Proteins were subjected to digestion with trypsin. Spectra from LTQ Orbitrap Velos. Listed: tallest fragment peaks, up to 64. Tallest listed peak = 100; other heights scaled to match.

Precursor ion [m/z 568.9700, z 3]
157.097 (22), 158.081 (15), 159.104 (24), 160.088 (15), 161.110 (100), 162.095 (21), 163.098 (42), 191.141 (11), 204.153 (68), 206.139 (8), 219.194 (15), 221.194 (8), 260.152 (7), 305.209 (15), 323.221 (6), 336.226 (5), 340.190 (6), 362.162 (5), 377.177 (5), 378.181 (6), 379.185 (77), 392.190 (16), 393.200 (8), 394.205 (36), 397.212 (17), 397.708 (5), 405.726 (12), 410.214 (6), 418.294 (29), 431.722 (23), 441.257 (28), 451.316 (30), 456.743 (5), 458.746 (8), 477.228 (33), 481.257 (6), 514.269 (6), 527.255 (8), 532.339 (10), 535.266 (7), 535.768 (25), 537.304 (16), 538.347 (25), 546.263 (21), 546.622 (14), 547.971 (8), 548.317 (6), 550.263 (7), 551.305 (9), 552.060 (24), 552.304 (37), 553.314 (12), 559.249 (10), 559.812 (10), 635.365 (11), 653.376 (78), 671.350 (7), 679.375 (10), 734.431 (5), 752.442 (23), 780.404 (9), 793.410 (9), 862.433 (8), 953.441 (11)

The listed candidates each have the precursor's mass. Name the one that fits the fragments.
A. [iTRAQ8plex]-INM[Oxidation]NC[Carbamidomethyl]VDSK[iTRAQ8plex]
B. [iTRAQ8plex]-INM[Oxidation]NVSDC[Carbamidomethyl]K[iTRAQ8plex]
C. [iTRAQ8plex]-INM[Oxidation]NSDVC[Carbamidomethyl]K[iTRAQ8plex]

[iTRAQ8plex]-INM[Oxidation]NC[Carbamidomethyl]VDSK[iTRAQ8plex], listed as A. Match counts for b and y ions: 10 for A, 6 for B and 6 for C.

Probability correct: 99%
Annotation: 451.316 (y1); 538.347 (y2); 653.376 (y3); 752.442 (y4); 456.743 (y5++); 418.294 (b1); 532.339 (b2); 679.375 (b3); 793.410 (b4); 953.441 (b5); 635.365 (y3-H2O); 734.431 (y4-H2O); 305.209 (whole tag)